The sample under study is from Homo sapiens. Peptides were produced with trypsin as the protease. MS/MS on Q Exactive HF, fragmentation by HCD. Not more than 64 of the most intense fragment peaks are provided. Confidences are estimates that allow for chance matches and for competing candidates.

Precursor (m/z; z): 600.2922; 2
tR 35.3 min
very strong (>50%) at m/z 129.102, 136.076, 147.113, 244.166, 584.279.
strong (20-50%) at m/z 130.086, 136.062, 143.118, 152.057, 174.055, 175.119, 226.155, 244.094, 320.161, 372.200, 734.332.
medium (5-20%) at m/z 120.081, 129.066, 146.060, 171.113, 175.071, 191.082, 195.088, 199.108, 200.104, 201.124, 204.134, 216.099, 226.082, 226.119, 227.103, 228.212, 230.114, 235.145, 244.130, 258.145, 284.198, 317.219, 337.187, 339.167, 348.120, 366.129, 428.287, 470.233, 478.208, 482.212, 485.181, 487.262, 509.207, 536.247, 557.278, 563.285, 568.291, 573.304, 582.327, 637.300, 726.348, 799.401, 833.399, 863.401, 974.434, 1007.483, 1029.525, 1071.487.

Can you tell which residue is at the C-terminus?
Lysine [K].

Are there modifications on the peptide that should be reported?
Yes, this peptide carries oxidation on M4 and oxidation to kynurenine on W8.

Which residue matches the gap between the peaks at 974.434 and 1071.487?
Gap 97.053: proline (P), residue mass 97.053.

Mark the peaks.
y1-H2O 129.10; y1-NH3 130.09; Imm-Y 136.08; y1 147.11; b2 226.16; y2-NH3 320.16; y2 337.19; PTM[Oxidation]Y internal 509.21; y8++ 536.25; y4 563.29; precursor-CH4SO++ 568.29; b5-CH4SO 573.30; b5 637.30; y5 726.35; b7-CH4SO 799.40; b7 863.40; y7 974.43; y8-CH4SO 1007.48; y8 1071.49

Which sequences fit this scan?
KPTM[Oxidation]YPEW[Trp->Kynurenin]K [90%]